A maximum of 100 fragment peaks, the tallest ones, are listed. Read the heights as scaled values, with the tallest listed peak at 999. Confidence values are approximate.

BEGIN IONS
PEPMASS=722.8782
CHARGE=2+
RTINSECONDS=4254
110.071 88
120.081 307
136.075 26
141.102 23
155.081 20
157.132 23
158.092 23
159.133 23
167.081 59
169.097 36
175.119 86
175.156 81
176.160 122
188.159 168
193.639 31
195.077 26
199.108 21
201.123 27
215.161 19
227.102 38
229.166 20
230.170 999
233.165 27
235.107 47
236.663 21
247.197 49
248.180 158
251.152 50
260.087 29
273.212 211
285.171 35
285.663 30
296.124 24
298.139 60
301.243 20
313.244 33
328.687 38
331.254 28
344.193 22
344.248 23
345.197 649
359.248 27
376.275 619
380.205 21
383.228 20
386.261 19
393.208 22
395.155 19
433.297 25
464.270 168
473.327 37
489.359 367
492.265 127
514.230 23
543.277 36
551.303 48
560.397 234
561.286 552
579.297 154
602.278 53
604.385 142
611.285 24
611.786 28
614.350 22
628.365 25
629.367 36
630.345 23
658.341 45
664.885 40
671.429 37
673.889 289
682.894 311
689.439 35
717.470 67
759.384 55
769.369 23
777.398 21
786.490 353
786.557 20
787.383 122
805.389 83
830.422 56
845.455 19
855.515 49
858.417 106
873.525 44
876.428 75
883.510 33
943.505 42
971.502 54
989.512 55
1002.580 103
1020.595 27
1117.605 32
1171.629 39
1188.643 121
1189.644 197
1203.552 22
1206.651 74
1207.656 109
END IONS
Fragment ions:
- y1+, 376.275
- y2+, 489.359
- y3+, 560.397
- y4+, 689.439
- y5+, 786.490
- b1+, 345.197
- b2+, 492.265
- y1-NH3+, 359.248
- y4-H2O+, 671.429
- y6-H3PO4+, 855.515
- y7-H3PO4+, 1002.580
- b3-H3PO4+, 561.286
- b4-H3PO4+, 658.341
- b5-H3PO4+, 787.383
- b6-H3PO4+, 858.417
- b7-H3PO4+, 971.502
- a2+, 464.270
- p-H3PO4++, 673.889
- PE-CO internal, 199.108
- PE internal, 227.102
- PEA internal, 298.139
- Imm-F, 120.081
- cleaved tag, 230.170
Top hit: [TMT6plex]-DFS[Phospho]PEALK[TMT6plex]
Confidence in the match: almost certain
Not ruled out: none close
PTMs: a TMT 6/10/11-plex tag on the N-terminus, phosphorylation on S3 and a TMT 6/10/11-plex tag on K8 | Molecular formula: C57[13C]8H104N11[15N]2O21P | Precursor mass error: +0.1 ppm | Share of listed intensity explained: 57% | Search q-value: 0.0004 | Protein: Eukaryotic translation initiation factor 3 subunit H (EIF3H, O15372) | Organism: Homo sapiens

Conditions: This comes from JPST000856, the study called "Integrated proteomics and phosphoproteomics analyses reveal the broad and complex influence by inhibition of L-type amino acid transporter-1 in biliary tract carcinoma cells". The material is from Homo sapiens. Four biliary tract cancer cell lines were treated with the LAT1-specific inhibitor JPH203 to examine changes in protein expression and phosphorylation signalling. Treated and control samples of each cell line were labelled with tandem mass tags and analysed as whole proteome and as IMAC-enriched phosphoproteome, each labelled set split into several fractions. Sample conditions: strain: KKU-213; material: biliary tract cancer cells; extract: IMAC phosphopeptide enrichment. Proteins were digested with trypsin. The instrument in this experiment was Q Exactive.